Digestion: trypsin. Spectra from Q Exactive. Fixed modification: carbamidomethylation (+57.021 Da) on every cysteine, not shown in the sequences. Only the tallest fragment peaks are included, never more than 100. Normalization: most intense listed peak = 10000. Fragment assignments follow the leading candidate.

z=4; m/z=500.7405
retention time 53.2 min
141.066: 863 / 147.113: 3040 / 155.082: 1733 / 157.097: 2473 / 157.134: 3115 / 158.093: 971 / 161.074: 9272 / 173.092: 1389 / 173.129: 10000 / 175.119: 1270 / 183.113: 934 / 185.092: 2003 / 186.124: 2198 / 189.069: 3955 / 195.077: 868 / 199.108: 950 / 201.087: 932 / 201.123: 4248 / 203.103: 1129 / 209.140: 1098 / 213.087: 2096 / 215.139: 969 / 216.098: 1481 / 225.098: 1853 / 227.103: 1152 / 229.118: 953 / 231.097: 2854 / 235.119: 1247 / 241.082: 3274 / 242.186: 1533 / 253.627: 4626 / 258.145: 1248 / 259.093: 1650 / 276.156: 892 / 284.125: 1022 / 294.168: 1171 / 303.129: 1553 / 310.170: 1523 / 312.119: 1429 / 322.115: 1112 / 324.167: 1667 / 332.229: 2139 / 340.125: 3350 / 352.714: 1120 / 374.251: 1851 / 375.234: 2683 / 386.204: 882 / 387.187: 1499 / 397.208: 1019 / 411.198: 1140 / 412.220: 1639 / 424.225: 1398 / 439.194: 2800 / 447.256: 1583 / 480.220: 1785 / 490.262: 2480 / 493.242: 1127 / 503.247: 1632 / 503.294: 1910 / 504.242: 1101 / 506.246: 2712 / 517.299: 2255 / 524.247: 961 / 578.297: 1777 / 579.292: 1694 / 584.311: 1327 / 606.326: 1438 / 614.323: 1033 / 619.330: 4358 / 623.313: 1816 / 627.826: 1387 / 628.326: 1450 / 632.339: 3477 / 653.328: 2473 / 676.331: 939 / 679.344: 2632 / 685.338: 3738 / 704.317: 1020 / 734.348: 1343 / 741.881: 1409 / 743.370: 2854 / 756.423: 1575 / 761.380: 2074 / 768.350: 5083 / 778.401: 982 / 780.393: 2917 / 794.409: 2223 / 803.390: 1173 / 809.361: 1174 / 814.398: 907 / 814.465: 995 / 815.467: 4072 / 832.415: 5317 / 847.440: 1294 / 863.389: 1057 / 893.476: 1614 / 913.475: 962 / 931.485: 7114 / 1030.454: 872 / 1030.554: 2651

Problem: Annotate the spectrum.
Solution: 147.113: y(1) +K, 374.251: y(3) +AR, 503.294: y(4) +E, 632.339: y(5) +E, 761.380: y(6) +E, 832.415: y(7) +A, 931.485: y(8) +V, 1030.554: y(9) +V, 584.311: y(10)(2+) +H, 627.826: y(11)(2+) +S, 685.338: y(12)(2+) +D, 741.881: y(13)(2+) +I, 189.069: b(2) +GM, 614.323: y(5)-H2O, 743.370: y(6)-H2O, 814.398: y(7)-H2O, 913.475: y(8)-H2O, 676.331: y(12)-H2O(2+), 161.074: a(2), 322.115: internal DSH-H2O, 324.167: internal SHV, 340.125: internal DSH, 387.187: internal AIDS, 439.194: internal DSHV, 628.326: y(11)(2+)+i

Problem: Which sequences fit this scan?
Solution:
* GMEEAIDSHVVAEEEARK 99%
Probably mixed in: HRPDLIDYDSLR/3 at m/z 500.59, with 175.119: y(1), 294.168: b(2), 375.234: y(3), 490.262: y(4), 506.246: b(4), 619.330: b(5), 653.328: y(5), 768.350: y(6), 847.440: b(7)